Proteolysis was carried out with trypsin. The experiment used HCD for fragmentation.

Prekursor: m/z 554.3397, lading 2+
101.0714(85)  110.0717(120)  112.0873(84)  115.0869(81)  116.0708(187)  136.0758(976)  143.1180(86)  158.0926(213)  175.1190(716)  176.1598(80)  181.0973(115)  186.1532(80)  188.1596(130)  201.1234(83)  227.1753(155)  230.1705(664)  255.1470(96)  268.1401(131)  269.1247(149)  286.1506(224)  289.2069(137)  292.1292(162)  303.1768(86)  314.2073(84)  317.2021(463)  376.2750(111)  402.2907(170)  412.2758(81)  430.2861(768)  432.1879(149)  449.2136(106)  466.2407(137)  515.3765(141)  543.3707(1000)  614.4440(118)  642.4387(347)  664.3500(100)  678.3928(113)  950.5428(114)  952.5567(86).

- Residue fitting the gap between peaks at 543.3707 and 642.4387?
  Observed difference: 99.0680. Matching residue: valine (V). Residue mass: 99.0684.

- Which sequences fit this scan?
  1) [TMT6plex]-SILVYQR | 0.99

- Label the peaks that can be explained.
  175.1190: y(1)+ +R | 303.1768: y(2)+ +Q | 466.2407: y(3)+ +Y | 678.3928: y(5)+ +LV | 317.2021: b(1)+ +[TMT6plex]-S | 430.2861: b(2)+ +I | 543.3707: b(3)+ +L | 642.4387: b(4)+ +V | 158.0926: y(1)-NH3+ | 286.1506: y(2)-NH3+ | 449.2136: y(3)-NH3+ | 412.2758: b(2)-H2O+ | 289.2069: a(1)+ | 402.2907: a(2)+ | 515.3765: a(3)+ | 614.4440: a(4)+ | 227.1753: int(IL) | 292.1292: int(YQ) | 101.0714: imm. Q | 112.0873: imm. R-NH3 | 136.0758: imm. Y | 230.1705: tag ion

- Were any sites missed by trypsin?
  None were missed.

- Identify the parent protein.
  GPI mannosyltransferase 3 (PIG-B, Q9VZM5), residues 513 to 519.

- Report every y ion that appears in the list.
  y1, y2, y3 and y5.

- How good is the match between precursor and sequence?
  That is an error of -0.2 ppm, since the calculated m/z is 554.3398.